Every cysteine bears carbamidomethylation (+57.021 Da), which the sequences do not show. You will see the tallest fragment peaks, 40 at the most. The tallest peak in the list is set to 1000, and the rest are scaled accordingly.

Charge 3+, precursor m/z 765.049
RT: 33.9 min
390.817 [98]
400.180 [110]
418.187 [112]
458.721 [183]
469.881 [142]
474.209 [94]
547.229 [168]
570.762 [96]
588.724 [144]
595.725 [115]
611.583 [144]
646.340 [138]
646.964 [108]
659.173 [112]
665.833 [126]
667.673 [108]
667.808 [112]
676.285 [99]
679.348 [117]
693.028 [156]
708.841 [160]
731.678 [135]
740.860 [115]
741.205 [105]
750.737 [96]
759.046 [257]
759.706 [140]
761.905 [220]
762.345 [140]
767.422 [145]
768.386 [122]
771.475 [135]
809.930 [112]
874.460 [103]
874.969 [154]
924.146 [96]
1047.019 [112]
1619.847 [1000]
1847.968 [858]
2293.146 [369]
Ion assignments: none made
Possible peptides: no confident match
Neutral mass: 2292.125 Da

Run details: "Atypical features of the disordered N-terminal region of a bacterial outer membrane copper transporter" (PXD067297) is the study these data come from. Sample organism: Caulobacter vibrioides NA1000. Experimental condition: strain: NA1000; medium: PYE. Digestion: trypsin. Analysis was carried out on timsTOF Pro.